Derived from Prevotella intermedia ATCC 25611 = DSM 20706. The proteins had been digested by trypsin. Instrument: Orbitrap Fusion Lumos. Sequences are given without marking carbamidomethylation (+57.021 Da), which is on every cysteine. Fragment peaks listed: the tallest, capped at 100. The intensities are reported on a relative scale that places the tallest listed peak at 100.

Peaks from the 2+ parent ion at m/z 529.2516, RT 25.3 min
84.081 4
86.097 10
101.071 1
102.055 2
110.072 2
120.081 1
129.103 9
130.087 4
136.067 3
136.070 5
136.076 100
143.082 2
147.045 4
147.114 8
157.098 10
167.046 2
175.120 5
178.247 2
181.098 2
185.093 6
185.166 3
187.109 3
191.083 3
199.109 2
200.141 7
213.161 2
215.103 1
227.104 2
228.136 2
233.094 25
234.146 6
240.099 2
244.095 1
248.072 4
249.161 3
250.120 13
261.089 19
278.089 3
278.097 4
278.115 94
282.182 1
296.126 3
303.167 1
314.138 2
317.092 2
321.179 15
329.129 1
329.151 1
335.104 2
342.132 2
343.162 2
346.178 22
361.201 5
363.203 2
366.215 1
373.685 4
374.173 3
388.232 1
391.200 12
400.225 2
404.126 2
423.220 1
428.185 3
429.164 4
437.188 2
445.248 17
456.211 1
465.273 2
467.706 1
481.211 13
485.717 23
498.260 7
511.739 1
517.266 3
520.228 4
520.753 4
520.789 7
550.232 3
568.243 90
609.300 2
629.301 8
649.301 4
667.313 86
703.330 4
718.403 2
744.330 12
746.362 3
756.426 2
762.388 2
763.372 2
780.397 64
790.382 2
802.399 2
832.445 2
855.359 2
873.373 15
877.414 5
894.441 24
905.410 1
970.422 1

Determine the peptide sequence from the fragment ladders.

The neutral mass calculated from the precursor m/z 529.2516 and charge 2+ is 1056.489 Da.

The y-ion series, read from the C-terminus, with a start of 19.018 (water plus a proton):
y1 147.114: +128.096 = K
y2 234.146: +87.032 = S
y3 321.179: +87.033 = S
y4 481.211: +160.032 = C(+57.02)
y5 568.243: +87.032 = S
y6 667.313: +99.070 = V
y7 780.397: +113.084 = L/I
y8 894.441: +114.044 = N
Subtracting the last y ion from MH+: 163.05 = Y

The b series goes from the N-terminus, and its starting value is a proton (1.007):
b2 278.115: +277.108 = a mass that would fit N + Y
b3 391.200: +113.085 = L/I

matched_peptide = YNIVSCSSK; calculated_mass = 1056.491 Da. The steps do not tell L from I, so the letters chosen there are not shown by the ladders.

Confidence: confident, 99%
Annotation: 147.114 [y1], 234.146 [y2], 321.179 [y3], 481.211 [y4], 568.243 [y5], 667.313 [y6], 780.397 [y7], 894.441 [y8], 278.115 [b2], 391.200 [b3], 129.103 [y1-H2O], 130.087 [y1-NH3], 303.167 [y3-H2O], 550.232 [y5-H2O], 649.301 [y6-H2O], 762.388 [y7-H2O], 763.372 [y7-NH3], 877.414 [y8-NH3], 261.089 [b2-NH3], 374.173 [b3-NH3], 250.120 [a2], 363.203 [a3], 185.166 [internal IV-CO], 187.109 [internal VS], 200.141 [internal NI-CO], 213.161 [internal IV], 228.136 [internal NI], 248.072 [internal SC], 317.092 [internal SCS-H2O], 335.104 [internal SCS], 84.081 [imm(K-NH3)], 86.097 [imm(L/I)], 136.076 [imm(Y)]
Looks chimeric with: SPEDMHWR, charge 2, m/z 529.23; its peaks: 175.120 [y1], 185.093 [b2], 314.138 [b3], 361.201 [y2], 429.164 [b4], 498.260 [y3], 629.301 [y4], 744.330 [y5], 873.373 [y6], 970.422 [y7]